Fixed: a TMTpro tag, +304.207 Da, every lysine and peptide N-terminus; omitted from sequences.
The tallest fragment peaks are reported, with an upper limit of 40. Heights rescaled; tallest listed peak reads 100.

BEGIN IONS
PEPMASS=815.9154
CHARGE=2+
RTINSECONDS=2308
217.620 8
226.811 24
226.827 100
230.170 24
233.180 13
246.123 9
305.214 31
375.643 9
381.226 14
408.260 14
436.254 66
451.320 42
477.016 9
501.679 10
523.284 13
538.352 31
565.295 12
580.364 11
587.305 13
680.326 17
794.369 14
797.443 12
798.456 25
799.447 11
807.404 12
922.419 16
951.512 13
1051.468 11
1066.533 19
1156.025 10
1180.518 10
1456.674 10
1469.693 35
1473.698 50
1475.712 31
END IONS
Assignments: 451.320 -> y1 +K; 580.364 -> y2 +E; 951.512 -> y5 +NQE; 1066.533 -> y6 +N[+0.9840]; 436.254 -> b1 +M; 565.295 -> b2 +E; 680.326 -> b3 +N[+0.9840]; 794.369 -> b4 +N; 922.419 -> b5 +Q; 1051.468 -> b6 +E; 1180.518 -> b7 +E; 408.260 -> a1; 807.404 -> precursor-NH3++; 305.214 -> cleaved tag
Peptide call: MEN[+0.9840]NQEEK
P(correct): 0.99
Mods: deamidation on N3 | Elemental formula: C55[13C]14H113N13[15N]4O25S | Precursor error: -0.2 ppm | Matched intensity: 39% | Bond coverage: 7 of 7 | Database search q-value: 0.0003 | Residues the ladder does not order: none

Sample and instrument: The peptides result from digestion with trypsin. Instrument = Orbitrap Fusion Lumos.